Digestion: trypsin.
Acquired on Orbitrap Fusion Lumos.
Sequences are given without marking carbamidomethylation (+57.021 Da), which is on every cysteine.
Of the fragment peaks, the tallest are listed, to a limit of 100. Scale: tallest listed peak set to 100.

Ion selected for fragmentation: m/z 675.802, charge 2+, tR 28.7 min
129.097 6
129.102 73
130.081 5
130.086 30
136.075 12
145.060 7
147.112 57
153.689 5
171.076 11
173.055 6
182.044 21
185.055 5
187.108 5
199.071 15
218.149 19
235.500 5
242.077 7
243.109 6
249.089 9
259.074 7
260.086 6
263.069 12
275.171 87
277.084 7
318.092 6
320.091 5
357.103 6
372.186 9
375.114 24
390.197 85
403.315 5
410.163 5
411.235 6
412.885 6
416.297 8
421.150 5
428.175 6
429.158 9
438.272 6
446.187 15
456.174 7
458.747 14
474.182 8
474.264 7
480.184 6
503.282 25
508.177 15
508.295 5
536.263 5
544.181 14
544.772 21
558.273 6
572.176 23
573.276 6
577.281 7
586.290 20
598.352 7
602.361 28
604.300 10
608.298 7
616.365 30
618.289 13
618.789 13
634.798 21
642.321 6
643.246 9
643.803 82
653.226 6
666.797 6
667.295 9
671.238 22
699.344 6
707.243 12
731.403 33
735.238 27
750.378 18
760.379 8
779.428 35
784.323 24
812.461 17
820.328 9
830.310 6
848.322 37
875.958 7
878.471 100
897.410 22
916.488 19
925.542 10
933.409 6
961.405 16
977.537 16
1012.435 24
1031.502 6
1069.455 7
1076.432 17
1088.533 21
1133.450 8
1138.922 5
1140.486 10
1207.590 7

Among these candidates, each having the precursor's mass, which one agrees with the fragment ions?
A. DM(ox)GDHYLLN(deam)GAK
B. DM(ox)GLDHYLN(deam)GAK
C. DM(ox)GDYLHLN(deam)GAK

A

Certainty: confident, 99%
Peak assignments: 129.102 [y(1)-H2O+], 130.086 [y(1)-NH3+], 136.075 [imm(Y)], 147.112 [y(1)+], 199.071 [b(2)-CH4SO+], 218.149 [y(2)+], 263.069 [b(2)+], 275.171 [y(3)+], 320.091 [b(3)+], 372.186 [y(4)-H2O+], 390.197 [y(4)+], 458.747 [y(8)++], 503.282 [y(5)+], 508.177 [b(5)-CH4SO+], 536.263 [y(10)-NH3++], 544.181 [a(5)+], 544.772 [y(10)++], 572.176 [b(5)+], 586.290 [y(11)-CH4SO++], 616.365 [y(6)+], 618.289 [y(11)++], 618.789 [y(11)++ isotope], 643.803 [precursor-CH4SO++], 666.797 [precursor-H2O++], 667.295 [precursor-NH3++], 671.238 [b(6)-CH4SO+], 707.243 [a(6)+], 735.238 [b(6)+], 779.428 [y(7)+], 784.323 [b(7)-CH4SO+], 820.328 [a(7)+], 830.310 [b(7)-H2O+], 848.322 [b(7)+], 897.410 [b(8)-CH4SO+], 916.488 [y(8)+], 933.409 [a(8)+], 961.405 [b(8)+], 1012.435 [b(9)-CH4SO+], 1069.455 [b(10)-CH4SO+], 1076.432 [b(9)+], 1088.533 [y(10)+], 1133.450 [b(10)+], 1140.486 [b(11)-CH4SO+]